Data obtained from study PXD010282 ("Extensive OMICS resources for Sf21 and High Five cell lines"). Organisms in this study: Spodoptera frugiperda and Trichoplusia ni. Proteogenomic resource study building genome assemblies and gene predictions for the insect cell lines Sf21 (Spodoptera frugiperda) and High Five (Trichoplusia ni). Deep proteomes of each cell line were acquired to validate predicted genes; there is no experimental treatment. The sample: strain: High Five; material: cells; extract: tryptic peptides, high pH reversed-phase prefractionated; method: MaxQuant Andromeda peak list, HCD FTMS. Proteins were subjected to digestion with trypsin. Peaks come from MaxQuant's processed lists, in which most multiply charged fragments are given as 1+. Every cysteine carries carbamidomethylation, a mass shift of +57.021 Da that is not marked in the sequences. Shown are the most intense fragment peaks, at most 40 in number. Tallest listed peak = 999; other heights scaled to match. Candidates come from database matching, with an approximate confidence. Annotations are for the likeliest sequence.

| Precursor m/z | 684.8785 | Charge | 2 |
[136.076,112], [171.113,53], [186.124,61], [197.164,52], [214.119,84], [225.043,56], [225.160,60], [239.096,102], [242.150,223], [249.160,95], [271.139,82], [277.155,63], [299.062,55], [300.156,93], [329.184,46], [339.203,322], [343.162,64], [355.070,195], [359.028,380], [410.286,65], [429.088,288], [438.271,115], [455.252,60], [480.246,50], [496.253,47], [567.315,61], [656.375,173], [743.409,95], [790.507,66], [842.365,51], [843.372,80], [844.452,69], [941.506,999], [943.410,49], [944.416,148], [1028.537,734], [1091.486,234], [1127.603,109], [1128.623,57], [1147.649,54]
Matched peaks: y6 at 656.375, y7 +S at 743.409, y8 +T at 844.452, y9 +P at 941.506, y10 +S at 1028.537, y11 +V at 1127.603, b3 +AGI at 242.150, internal-GI at 171.113
First choice: AGIVSPTSPLSPSR
Probability: 90%
Calculated monoisotopic mass: 1367.7409 Da | Precursor mass error: +1.1 ppm | Bond coverage: 6 of 13 | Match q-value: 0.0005 | Residues the ladder does not order: A1-I3, P9-R14